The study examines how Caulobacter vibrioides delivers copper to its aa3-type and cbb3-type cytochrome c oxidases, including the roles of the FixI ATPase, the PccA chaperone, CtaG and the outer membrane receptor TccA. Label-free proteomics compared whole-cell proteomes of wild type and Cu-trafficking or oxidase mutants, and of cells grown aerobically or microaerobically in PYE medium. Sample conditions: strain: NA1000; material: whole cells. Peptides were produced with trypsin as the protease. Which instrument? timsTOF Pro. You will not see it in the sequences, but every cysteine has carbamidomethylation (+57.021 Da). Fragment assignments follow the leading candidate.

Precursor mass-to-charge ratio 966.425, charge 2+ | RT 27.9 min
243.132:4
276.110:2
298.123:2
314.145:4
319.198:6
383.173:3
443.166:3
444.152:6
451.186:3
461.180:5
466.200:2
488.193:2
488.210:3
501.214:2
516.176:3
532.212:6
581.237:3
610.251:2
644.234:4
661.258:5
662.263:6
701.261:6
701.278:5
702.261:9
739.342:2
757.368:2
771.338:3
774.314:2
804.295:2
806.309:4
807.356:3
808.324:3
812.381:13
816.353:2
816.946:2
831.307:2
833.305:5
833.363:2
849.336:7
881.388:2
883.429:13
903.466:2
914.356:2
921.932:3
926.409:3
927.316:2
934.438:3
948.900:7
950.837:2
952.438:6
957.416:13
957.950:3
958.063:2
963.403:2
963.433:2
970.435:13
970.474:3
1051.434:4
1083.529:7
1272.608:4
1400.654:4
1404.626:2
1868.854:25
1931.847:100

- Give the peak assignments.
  {"314.145": "b3", "319.198": "y3", "443.166": "b4-H2O", "444.152": "b4-NH3", "461.180": "b4", "532.212": "b5", "644.234": "b6-NH3", "661.258": "b6", "701.261": "b7-NH3", "812.381": "y8", "831.307": "b8-H2O", "849.336": "b8", "883.429": "y9", "952.438": "y10-H2O", "957.416": "prec-H2O(2+)", "970.435": "y10", "1083.529": "y11", "1400.654": "y14", "1931.847": "prec"}

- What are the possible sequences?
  {"QGQM(ox)AEGMLSAGGTDYTAK": "firm, 99%"}

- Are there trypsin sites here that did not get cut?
  None present.